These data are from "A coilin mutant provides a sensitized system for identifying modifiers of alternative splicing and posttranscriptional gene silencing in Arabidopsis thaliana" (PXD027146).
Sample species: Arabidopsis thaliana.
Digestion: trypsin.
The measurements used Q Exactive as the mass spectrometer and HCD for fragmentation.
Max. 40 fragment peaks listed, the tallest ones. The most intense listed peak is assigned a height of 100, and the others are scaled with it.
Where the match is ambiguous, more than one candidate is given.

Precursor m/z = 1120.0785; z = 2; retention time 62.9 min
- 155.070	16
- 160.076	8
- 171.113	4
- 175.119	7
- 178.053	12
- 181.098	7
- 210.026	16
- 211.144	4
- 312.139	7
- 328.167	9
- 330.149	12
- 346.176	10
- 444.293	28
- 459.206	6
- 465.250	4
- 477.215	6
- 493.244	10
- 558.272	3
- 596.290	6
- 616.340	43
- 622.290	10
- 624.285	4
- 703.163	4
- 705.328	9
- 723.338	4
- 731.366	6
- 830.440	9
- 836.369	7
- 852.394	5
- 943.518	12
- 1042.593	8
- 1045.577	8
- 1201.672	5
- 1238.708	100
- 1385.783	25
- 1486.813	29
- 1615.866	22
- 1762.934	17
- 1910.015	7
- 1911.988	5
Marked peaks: 175.119 is y1 +R; 444.293 is y4 +GIV; 616.340 is y6 +GD; 731.366 is y7 +D; 830.440 is y8 +V; 943.518 is y9 +L; 1042.593 is y10 +V; 1238.708 is y12 +PV; 1385.783 is y13 +F; 1486.813 is y14 +T; 1615.866 is y15 +E; 1762.934 is y16 +F; 1910.015 is y17 +F; 330.149 is b3 +MPT; 477.215 is b4 +F; 624.285 is b5 +F; 312.139 is b3-H2O; 459.206 is b4-H2O; 836.369 is b7-H2O; 596.290 is a5; 171.113 is int. GI; 328.167 is int. PTF-H2O; 346.176 is int. PTF; 493.244 is int. PTFF; 622.290 is int. PTFFE; 723.338 is int. PTFFET
What it could be: {"MPTFFETFPVVLVDGDGIVR": "99%"}
Modifications: none
Chemical formula: C105H159N23O29S
Calculated monoisotopic mass: 2238.1395 Da
Explained intensity: 79%
Bonds covered: 13 of 19
Protein: Photosystem II CP47 reaction center protein (psbB, P56777)
Location: 359-378
Protein's organism: Arabidopsis thaliana
Order not fixed by the main ion series: M1-T3, P9-V10, G15-D16, G17-V19